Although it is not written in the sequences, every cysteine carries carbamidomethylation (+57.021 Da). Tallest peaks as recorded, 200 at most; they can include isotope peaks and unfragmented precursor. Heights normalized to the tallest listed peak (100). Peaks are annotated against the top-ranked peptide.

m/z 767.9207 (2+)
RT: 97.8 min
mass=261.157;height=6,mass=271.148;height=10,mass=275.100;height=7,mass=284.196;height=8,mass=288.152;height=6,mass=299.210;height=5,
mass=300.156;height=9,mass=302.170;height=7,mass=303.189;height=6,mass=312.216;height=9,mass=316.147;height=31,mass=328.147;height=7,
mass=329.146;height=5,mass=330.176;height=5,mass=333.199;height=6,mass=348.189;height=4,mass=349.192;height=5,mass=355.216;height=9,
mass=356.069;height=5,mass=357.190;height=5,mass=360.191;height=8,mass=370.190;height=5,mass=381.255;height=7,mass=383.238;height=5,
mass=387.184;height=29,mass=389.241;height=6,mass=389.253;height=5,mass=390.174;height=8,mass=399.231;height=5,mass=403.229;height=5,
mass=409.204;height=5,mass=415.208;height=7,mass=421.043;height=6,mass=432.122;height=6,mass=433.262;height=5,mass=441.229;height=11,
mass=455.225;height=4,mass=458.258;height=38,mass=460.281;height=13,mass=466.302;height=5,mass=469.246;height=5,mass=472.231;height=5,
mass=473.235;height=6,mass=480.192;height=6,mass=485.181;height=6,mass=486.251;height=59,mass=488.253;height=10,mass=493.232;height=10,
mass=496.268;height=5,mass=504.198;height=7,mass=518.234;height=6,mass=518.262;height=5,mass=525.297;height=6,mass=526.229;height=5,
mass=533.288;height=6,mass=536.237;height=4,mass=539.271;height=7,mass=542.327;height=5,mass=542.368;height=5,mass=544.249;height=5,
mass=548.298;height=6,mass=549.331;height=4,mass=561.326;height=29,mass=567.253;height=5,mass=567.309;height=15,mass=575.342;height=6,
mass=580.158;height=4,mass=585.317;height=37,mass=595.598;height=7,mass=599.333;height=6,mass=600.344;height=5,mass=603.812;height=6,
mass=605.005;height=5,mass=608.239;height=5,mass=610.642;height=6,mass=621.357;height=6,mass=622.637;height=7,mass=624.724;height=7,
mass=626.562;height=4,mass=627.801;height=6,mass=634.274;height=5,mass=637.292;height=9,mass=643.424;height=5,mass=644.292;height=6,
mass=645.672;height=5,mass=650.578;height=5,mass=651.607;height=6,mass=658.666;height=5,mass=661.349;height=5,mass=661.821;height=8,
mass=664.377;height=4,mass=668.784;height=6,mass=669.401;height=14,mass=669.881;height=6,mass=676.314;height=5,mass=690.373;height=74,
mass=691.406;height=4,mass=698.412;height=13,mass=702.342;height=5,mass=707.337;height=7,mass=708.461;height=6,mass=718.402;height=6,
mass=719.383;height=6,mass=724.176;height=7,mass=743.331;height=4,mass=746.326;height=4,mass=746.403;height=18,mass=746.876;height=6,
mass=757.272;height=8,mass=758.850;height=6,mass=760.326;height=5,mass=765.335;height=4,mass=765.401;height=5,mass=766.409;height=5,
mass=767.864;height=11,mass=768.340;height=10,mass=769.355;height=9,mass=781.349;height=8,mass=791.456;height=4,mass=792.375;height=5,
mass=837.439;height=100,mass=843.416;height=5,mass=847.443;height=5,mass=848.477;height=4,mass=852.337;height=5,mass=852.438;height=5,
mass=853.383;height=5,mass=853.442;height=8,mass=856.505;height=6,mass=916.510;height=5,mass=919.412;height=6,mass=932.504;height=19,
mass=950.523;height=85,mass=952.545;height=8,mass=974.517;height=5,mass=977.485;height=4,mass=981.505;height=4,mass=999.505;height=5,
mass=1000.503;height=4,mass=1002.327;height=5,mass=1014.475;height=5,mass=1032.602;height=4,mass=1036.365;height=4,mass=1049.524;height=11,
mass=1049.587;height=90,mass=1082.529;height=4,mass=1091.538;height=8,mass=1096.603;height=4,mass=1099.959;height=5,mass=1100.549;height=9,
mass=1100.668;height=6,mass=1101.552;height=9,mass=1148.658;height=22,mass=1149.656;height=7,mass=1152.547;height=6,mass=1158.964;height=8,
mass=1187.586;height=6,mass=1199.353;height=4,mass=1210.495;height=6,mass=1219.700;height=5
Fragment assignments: 837.439 y7; 1049.587 y9; 950.523 y8; 690.373 y6; 486.251 b5; 458.258 a5; 585.317 b6; 316.147 b3; 387.184 b4; 561.326 y5; 1148.658 y10; 932.504 y8-H2O; 567.309 b6-H2O; 460.281 y4; 284.196 int(LAV); 1149.656 y10+i; 288.152 a3; 389.241 y3; 525.297 y9^2; 261.157 int(LF); 1219.700 y11; 974.517 b9
Possible peptides:
* SDLAVVLFETATLR | high, 99%
Elemental formula: C69H115N17O22; Calculated mass: 1533.8403 Da; Bond coverage: 9 of 13; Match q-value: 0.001; From protein: Endoplasmin (HSP90B1, Q95M18); Position in protein: 711-724; Precursor neutral mass: 1533.827 Da

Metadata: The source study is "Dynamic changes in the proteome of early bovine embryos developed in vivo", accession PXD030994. The sample analysed here came from Bos taurus. Conditions of this sample: strain: Holstein (donor dams); material: pooled embryos; setting: developed in vivo; time: 8-12 cell stage. The protease used was trypsin. MS instrument: timsTOF Pro.